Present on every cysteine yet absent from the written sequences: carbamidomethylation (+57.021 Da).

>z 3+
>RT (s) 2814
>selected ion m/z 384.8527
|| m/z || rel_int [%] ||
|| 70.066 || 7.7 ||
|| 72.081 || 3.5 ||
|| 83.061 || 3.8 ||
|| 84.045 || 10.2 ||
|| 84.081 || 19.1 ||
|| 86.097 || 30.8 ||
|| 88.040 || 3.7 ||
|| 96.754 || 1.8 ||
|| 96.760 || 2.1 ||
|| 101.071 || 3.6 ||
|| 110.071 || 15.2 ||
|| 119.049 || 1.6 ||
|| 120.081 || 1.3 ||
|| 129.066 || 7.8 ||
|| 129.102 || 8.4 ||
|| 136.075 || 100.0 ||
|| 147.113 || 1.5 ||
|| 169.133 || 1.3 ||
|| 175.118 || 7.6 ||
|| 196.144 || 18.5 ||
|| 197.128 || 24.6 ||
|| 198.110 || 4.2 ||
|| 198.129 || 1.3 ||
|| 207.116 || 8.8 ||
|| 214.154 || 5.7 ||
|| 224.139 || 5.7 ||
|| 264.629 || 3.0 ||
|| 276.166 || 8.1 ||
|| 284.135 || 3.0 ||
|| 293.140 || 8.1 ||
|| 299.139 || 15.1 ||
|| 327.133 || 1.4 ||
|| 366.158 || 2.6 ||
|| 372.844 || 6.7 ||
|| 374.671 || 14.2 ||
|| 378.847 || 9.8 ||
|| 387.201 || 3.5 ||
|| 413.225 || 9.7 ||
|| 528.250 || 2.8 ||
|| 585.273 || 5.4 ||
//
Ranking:
1. QIYYGDHTR, probability 0.99
Modified residues: none
Molecular formula: C51H73N15O16
Theoretical neutral mass: 1151.5360 Da
Error: +0.3 ppm
Share of listed intensity explained: 72%
Cleavages seen: 6 of 8
Fragment matches: 84.05 = Imm-Q-NH3 | 86.10 = Imm-L/I | 88.04 = Imm-D | 101.07 = a1+ | 110.07 = Imm-H | 136.08 = Imm-Y | 175.12 = y1+ | 198.11 = y3-H2O++ | 207.12 = y3++ | 214.15 = a2+ | 224.14 = b2-H2O+ | 264.63 = y4++ | 276.17 = y2+ | 284.14 = y5-H2O++ | 293.14 = y5++ | 299.14 = internal YY-CO | 327.13 = internal YY | 366.16 = y6-NH3++ | 374.67 = y6++ | 378.85 = precursor-H2O+++ | 387.20 = b3-H2O+ | 413.23 = y3+ | 528.25 = y4+ | 585.27 = y5+

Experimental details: Sample: Trichoplax sp. H2. The sample: material: whole animals. The proteins underwent trypsin digestion. For these measurements the instrument was Q Exactive and fragmentation was done by HCD.